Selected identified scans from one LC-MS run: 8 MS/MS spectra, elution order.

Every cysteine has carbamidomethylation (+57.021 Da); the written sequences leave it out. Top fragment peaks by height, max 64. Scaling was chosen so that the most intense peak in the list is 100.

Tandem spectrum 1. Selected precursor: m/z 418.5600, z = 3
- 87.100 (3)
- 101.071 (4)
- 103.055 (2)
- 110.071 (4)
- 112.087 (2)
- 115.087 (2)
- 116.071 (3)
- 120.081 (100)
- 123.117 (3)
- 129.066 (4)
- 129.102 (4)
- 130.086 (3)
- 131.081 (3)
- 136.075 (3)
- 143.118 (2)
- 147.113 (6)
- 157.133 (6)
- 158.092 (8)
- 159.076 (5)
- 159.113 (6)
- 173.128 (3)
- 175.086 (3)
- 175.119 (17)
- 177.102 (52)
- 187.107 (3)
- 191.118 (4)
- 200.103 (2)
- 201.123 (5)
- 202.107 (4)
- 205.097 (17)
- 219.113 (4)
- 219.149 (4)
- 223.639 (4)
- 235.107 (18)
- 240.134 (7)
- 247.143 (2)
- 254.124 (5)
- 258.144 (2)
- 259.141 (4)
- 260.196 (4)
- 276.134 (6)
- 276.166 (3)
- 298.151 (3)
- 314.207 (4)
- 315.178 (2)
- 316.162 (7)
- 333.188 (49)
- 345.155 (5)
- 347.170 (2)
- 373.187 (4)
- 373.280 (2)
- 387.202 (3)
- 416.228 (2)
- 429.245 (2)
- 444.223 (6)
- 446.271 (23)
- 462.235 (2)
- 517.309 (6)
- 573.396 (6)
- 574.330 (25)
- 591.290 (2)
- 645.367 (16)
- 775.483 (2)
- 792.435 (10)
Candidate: GFASVFAGAIGTR (99%)
Fragment assignments: {"int. AG-CO": 101.07, "R-NH3 immonium": 112.09, "F immonium": 120.08, "int. AG": 129.07, "int. AS-CO": 131.08, "y1-NH3": 158.09, "int. AS": 159.08, "int. SV-CO": 159.11, "y1": 175.12, "a2": 177.10, "int. SV": 187.11, "int. FA-CO": 191.12, "int. AGA": 200.10, "b2": 205.10, "int. FA": 219.11, "int. VF-CO": 219.15, "y4(2+)": 223.64, "int. ASV-H2O": 240.13, "int. VF": 247.14, "int. ASV": 258.14, "y2-NH3": 259.14, "b3": 276.13, "y2": 276.17, "y3-H2O": 315.18, "y3-NH3": 316.16, "y3": 333.19, "b4-H2O": 345.16, "int. FAGA": 347.17, "y4-NH3": 429.25, "b5-H2O": 444.22, "y4": 446.27, "b5": 462.24, "y5": 517.31, "y6": 574.33, "b6-H2O": 591.29, "y7": 645.37, "y8": 792.44}

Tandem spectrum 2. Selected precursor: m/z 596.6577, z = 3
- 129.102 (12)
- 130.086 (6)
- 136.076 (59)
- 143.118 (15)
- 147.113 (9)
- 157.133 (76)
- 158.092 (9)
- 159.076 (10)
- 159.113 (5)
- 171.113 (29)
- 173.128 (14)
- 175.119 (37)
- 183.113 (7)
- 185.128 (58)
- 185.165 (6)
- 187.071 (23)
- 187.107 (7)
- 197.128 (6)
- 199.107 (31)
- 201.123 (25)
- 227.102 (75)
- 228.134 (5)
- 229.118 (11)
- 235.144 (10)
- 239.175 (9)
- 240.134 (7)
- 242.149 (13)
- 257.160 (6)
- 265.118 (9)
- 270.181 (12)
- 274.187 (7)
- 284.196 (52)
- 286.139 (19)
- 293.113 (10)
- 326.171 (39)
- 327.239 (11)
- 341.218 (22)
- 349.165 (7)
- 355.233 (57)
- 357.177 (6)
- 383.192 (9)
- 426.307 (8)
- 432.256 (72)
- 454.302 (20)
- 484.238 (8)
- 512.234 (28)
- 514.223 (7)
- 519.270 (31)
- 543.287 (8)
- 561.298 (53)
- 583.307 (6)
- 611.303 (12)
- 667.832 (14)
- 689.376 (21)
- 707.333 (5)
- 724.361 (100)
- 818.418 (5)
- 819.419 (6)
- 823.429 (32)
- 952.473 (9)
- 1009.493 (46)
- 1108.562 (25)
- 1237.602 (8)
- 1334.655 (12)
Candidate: AIVAVPEVGEVYEGTVR (99%)
Fragment assignments: {"Y immonium": 136.08, "int. VA-CO": 143.12, "a2": 157.13, "y1-NH3": 158.09, "int. GT": 159.08, "int. VA": 171.11, "int. TV-CO": 173.13, "y1": 175.12, "int. TV-H2O": 183.11, "b2": 185.13, "int. GE": 187.07, "int. VP": 197.13, "int. PE-CO": 199.11, "int. TV": 201.12, "int. PE": 227.10, "int. EV": 229.12, "y2-NH3": 257.16, "int. YE-CO": 265.12, "int. VAV": 270.18, "y2": 274.19, "b3": 284.20, "int. EVG": 286.14, "int. YE": 293.11, "int. VPE": 326.17, "a4": 327.24, "b4": 355.23, "int. PEVG": 383.19, "a5": 426.31, "y4": 432.26, "b5": 454.30, "int. PEVGE": 512.23, "y5-H2O": 543.29, "y5": 561.30, "int. PEVGEV": 611.30, "y12(2+)": 667.83, "y6-NH3": 707.33, "y6": 724.36, "y7": 823.43, "y8": 952.47, "y9": 1009.49, "y10": 1108.56, "y11": 1237.60, "y12": 1334.66}

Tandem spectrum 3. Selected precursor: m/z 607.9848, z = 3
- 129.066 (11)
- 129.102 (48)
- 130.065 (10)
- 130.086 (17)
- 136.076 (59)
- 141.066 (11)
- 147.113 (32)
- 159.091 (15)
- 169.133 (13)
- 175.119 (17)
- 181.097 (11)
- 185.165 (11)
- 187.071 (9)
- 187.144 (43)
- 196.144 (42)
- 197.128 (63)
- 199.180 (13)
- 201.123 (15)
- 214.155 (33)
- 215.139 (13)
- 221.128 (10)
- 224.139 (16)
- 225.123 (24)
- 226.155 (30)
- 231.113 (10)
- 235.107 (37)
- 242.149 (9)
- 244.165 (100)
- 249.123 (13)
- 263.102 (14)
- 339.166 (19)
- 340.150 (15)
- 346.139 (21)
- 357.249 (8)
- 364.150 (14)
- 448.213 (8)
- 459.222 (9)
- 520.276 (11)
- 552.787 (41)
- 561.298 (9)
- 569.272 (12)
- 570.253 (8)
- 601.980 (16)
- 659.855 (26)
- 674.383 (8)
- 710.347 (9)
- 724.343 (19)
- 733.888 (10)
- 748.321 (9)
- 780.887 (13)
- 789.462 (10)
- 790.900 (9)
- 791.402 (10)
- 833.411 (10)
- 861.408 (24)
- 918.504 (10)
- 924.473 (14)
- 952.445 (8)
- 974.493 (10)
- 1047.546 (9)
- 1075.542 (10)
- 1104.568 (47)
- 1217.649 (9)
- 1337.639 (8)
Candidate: QLDFTIGEEFRELPK (99%)
Fragment assignments: {"y1-H2O": 129.10, "y1-NH3": 130.09, "y1": 147.11, "a2": 214.16, "b2-H2O": 224.14, "b2-NH3": 225.12, "y2-H2O": 226.16, "b2": 242.15, "y2": 244.17, "b3-H2O": 339.17, "b3-NH3": 340.15, "int. DFT-H2O": 346.14, "y3": 357.25, "int. DFT": 364.15, "y9(2+)": 552.79, "precursor-H2O(3+)": 601.98, "y11(2+)": 659.86, "b12-H2O(2+)": 724.34, "b13-H2O(2+)": 780.89, "y6": 789.46, "y13(2+)": 790.90, "y13(2+) 13C": 791.40, "y7": 918.50, "y8": 1047.55, "y9": 1104.57, "y10": 1217.65}

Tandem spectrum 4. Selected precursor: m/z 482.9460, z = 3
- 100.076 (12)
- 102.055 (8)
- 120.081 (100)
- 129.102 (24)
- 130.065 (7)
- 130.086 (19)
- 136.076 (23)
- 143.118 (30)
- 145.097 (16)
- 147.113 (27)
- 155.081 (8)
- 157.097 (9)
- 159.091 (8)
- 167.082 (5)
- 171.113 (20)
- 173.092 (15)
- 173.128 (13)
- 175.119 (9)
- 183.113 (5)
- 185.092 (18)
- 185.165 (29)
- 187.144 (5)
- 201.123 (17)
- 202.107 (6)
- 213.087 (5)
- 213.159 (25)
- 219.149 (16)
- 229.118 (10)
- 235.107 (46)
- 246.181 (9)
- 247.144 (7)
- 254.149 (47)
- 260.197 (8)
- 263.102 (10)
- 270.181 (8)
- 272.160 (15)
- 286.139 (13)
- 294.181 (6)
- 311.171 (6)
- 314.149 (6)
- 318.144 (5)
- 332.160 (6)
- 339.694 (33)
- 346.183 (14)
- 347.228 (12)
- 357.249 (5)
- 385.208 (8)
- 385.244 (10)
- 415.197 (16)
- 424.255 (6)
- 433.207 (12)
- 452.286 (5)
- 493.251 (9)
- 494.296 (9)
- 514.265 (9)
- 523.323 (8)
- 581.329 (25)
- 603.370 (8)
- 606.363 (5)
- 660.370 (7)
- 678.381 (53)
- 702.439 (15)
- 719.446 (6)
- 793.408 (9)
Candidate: ATVLVGLDPSFTVK (99%)
Fragment assignments: {"F immonium": 120.08, "y1-H2O": 129.10, "y1-NH3": 130.09, "int. GL-CO": 143.12, "a2": 145.10, "y1": 147.11, "b2-H2O": 155.08, "int. VG": 157.10, "int. PS-H2O": 167.08, "int. GL": 171.11, "b2": 173.09, "int. TV-CO": 173.13, "int. TV-H2O": 183.11, "int. PS": 185.09, "int. VL-CO": 185.17, "int. TV": 201.12, "int. DP": 213.09, "int. VL": 213.16, "int. LD": 229.12, "int. SF": 235.11, "y2": 246.18, "b3-H2O": 254.15, "int. LVG": 270.18, "b3": 272.16, "int. GLD": 286.14, "int. PSF-H2O": 314.15, "int. PSF": 332.16, "y6(2+)": 339.69, "y3": 347.23, "a4": 357.25, "int. VGLD": 385.21, "b4": 385.24, "int. PSFT": 433.21, "y4": 494.30, "b6-H2O": 523.32, "y5": 581.33, "y6-H2O": 660.37, "y6": 678.38, "y7": 793.41}

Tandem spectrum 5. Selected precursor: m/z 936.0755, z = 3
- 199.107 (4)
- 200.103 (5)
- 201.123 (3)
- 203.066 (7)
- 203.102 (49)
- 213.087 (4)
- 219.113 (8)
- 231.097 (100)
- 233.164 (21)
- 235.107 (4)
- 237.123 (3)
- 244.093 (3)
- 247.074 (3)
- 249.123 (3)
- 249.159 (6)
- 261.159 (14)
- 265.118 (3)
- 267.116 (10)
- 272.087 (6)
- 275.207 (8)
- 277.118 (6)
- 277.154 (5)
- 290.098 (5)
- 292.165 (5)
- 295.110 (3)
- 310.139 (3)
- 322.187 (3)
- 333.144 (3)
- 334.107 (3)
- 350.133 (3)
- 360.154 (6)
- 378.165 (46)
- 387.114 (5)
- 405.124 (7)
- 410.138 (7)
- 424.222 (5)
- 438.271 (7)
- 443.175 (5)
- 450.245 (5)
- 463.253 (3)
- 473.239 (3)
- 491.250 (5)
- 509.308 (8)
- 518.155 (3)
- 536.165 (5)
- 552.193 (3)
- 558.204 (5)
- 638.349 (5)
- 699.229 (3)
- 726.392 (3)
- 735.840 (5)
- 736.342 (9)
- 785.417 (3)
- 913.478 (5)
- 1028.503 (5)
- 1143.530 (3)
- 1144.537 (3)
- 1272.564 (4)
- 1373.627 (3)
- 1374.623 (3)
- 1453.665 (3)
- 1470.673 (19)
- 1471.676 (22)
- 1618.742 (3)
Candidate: TEFLYMDSSDFPTEDDQFEAYKK (99%)
Fragment assignments: {"int. PT": 199.11, "int. DS": 203.07, "a2": 203.10, "b2-H2O": 213.09, "b2": 231.10, "int. FL-CO": 233.16, "int. AY": 235.11, "int. DQ": 244.09, "int. MD": 247.07, "int. EF-CO": 249.12, "int. LY-CO": 249.16, "int. FL": 261.16, "int. YM-CO": 267.12, "int. DSS-H2O": 272.09, "y2": 275.21, "int. EF": 277.12, "int. LY": 277.15, "int. DSS": 290.10, "int. YK": 292.17, "int. YM": 295.11, "int. MDS": 334.11, "int. SDF": 350.13, "b3-H2O": 360.15, "b3": 378.17, "int. DSSD": 405.12, "int. YMD": 410.14, "int. FLY": 424.22, "y3": 438.27, "int. PTED": 443.18, "a4": 463.25, "b4-H2O": 473.24, "b4": 491.25, "y4": 509.31, "int. PTEDD": 558.20, "y5": 638.35, "y12(2+)": 735.84, "y6": 785.42, "y7": 913.48, "y8": 1028.50, "y9": 1143.53, "y9 13C": 1144.54, "y10": 1272.56, "y11": 1373.63, "y11 13C": 1374.62, "y12": 1470.67, "y12 13C": 1471.68}

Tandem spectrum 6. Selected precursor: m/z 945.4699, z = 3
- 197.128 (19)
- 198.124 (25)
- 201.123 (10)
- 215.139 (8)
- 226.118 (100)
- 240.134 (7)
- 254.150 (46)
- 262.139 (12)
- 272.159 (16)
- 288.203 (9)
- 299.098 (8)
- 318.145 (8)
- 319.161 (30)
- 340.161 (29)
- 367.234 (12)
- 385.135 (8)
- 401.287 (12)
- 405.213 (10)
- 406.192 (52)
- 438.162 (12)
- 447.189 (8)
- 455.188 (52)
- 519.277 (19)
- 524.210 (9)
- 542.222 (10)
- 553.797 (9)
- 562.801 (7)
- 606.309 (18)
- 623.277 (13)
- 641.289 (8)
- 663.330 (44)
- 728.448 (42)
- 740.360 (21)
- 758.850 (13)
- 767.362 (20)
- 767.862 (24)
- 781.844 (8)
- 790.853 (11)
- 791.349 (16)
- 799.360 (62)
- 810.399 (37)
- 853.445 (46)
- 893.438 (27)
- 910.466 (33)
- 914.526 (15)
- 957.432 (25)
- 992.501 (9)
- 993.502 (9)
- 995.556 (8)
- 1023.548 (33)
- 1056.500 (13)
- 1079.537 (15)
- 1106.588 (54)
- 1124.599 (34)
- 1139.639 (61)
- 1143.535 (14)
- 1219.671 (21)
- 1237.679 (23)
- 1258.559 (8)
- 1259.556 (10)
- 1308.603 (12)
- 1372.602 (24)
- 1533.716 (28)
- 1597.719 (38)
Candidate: KFESTFLGLTIPQNDSVM(ox)FGSLSGDK (99%)
Fragment assignments: {"int. LT-H2O": 197.13, "int. PQ-CO": 198.12, "int. SL": 201.12, "int. LT": 215.14, "int. PQ": 226.12, "int. GLT-H2O": 254.15, "y2": 262.14, "int. GLT": 272.16, "y3": 319.16, "int. PQN": 340.16, "b3": 405.21, "y4": 406.19, "int. PQND": 455.19, "y5": 519.28, "int. PQNDS": 542.22, "b10-H2O(2+)": 553.80, "b10(2+)": 562.80, "y6": 606.31, "int. PQNDSV": 641.29, "y7": 663.33, "b6": 740.36, "y15-CH4SO(2+)": 767.36, "y15-CH4SO(2+) 13C": 767.86, "y15-NH3(2+)": 790.85, "y15-NH3(2+) 13C": 791.35, "y15(2+)": 799.36, "y8": 810.40, "b7": 853.45, "b8-NH3": 893.44, "b8": 910.47, "y9": 957.43, "y10-CH4SO": 992.50, "y10-CH4SO 13C": 993.50, "a9": 995.56, "b9": 1023.55, "y10": 1056.50, "y11-CH4SO": 1079.54, "b10-H2O": 1106.59, "b10": 1124.60, "y11": 1143.54, "b11-H2O": 1219.67, "b11": 1237.68, "y12": 1258.56, "y12 13C": 1259.56, "y13-CH4SO": 1308.60, "y13": 1372.60, "y15-CH4SO": 1533.72, "y15": 1597.72}

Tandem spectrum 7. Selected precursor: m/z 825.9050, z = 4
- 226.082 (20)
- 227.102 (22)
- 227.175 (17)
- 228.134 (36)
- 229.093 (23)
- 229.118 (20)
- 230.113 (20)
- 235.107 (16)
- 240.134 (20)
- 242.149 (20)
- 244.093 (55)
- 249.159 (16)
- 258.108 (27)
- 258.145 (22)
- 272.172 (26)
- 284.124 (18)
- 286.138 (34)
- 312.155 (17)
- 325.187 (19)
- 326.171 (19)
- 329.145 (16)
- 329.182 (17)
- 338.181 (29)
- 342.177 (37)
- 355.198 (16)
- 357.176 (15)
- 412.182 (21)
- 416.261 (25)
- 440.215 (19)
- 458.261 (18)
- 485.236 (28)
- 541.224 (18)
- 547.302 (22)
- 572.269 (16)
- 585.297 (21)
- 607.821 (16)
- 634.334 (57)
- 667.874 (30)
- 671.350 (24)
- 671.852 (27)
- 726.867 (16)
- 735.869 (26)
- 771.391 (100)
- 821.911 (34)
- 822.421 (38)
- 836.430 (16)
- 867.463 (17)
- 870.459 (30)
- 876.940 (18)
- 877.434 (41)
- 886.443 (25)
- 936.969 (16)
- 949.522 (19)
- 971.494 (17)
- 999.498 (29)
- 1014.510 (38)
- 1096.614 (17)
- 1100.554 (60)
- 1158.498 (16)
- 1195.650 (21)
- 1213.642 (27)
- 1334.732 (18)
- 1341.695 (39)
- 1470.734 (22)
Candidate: GLDQASTNAQDGVSSVQTAEGALTEVHSMLQR (90%)
Fragment assignments: {"int. VQ": 228.13, "int. LD": 229.12, "int. QT": 230.11, "int. LQ": 242.15, "int. DQ": 244.09, "int. AEG": 258.11, "a3": 258.15, "b3": 286.14, "int. AEGA": 329.15, "int. VQT": 329.18, "int. LDQ": 357.18, "y3": 416.26, "b5": 485.24, "y4": 547.30, "b6": 572.27, "y5": 634.33, "y12(2+)": 671.35, "y12(2+) 13C": 671.85, "y13-H2O(2+)": 726.87, "y13(2+)": 735.87, "y6": 771.39, "y15(2+)": 821.91, "y7": 870.46, "y16-H2O(2+)": 876.94, "y16-NH3(2+)": 877.43, "y8": 999.50, "y9": 1100.55, "b12": 1158.50, "y10": 1213.64, "y12": 1341.70, "y13": 1470.73}

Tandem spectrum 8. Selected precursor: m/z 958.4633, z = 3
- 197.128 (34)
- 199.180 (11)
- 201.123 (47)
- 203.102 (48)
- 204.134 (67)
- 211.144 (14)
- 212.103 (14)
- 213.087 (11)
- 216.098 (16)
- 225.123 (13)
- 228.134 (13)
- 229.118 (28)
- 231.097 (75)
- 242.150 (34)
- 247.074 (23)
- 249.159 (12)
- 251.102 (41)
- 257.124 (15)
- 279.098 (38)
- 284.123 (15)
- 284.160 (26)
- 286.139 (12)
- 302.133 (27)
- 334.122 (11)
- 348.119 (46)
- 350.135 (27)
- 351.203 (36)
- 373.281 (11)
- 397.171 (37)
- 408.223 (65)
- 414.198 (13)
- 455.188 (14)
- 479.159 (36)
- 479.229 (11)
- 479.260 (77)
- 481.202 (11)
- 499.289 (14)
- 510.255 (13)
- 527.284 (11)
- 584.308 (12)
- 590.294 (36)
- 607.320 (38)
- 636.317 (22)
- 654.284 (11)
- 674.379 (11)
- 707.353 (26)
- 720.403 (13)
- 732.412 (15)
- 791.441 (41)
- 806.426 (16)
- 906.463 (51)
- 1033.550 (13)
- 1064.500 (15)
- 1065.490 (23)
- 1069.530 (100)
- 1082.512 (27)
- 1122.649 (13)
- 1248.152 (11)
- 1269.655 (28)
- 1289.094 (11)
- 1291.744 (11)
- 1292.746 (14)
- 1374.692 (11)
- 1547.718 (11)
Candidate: QLDGLGPNGETIMDYSIYDAIQAGFGK (99%)
Fragment assignments: {"int. SI": 201.12, "int. ET-CO": 203.10, "y2": 204.13, "int. PN": 212.10, "int. ET-H2O": 213.09, "b2-NH3": 225.12, "int. GLG": 228.13, "int. LD": 229.12, "int. ET": 231.10, "b2": 242.15, "int. MD": 247.07, "int. YS": 251.10, "int. QAG": 257.12, "int. DY": 279.10, "int. LDG": 286.14, "int. YDA": 350.14, "y3": 351.20, "b4-NH3": 397.17, "y4": 408.22, "b4": 414.20, "y5": 479.26, "a5": 499.29, "b5-NH3": 510.26, "b5": 527.28, "b6": 584.31, "y6-NH3": 590.29, "y6": 607.32, "y7": 720.40, "y8": 791.44, "y9": 906.46, "b11-H2O": 1064.50, "b11-NH3": 1065.49, "y10": 1069.53, "b11": 1082.51, "y12": 1269.66}

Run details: Protease for the digest: trypsin. Acquisition details: instrument Q Exactive, fragmentation HCD.